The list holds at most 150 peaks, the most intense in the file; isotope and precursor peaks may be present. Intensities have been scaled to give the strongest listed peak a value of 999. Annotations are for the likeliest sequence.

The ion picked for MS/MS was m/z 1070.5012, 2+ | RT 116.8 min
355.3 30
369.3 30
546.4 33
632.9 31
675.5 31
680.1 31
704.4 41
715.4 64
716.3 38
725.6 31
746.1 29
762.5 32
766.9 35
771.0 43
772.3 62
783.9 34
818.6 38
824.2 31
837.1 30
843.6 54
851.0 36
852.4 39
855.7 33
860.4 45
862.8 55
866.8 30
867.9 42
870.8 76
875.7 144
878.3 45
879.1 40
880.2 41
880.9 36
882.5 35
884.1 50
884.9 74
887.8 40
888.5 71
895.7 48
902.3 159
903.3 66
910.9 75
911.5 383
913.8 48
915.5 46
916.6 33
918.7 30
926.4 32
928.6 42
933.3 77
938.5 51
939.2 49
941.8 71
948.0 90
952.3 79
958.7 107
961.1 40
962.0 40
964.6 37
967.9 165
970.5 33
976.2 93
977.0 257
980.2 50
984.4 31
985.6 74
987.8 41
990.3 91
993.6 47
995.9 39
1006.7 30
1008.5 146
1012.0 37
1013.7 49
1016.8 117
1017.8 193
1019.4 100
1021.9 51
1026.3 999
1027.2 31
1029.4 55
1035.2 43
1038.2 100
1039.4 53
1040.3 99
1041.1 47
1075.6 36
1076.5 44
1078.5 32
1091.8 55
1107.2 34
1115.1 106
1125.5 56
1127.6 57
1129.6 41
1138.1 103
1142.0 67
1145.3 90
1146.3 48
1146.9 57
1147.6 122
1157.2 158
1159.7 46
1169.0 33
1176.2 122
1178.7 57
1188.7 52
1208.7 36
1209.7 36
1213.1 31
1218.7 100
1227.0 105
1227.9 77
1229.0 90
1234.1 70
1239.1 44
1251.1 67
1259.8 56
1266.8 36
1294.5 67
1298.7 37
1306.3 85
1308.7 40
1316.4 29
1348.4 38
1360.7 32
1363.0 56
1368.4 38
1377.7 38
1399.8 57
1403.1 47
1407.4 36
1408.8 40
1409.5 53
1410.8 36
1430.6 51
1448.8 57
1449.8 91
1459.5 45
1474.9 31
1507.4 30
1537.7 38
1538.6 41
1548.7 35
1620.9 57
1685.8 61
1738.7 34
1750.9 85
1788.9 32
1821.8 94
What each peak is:
- y9+, 964.6
- b12+, 1075.6
- y11+, 1178.7
- b15-H2O+, 1360.7
- y15-H2O+, 1448.8
- y16+, 1537.7
- y16+ isotope, 1538.6
- b17+, 1620.9
Best match: DSSITVAGSSGLTDSEIEAMVA
Certainty: 0.60

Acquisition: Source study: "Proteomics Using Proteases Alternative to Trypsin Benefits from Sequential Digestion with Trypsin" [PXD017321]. Source organism: Schizosaccharomyces pombe OY26. Sample conditions: strain: oy26; material: whole cell lysate; extract: in-gel digest with AspN. Digestion: Asp-N. Acquisition: CID on LTQ Orbitrap Elite. Expect fragment mass errors of up to 0.5 m/z.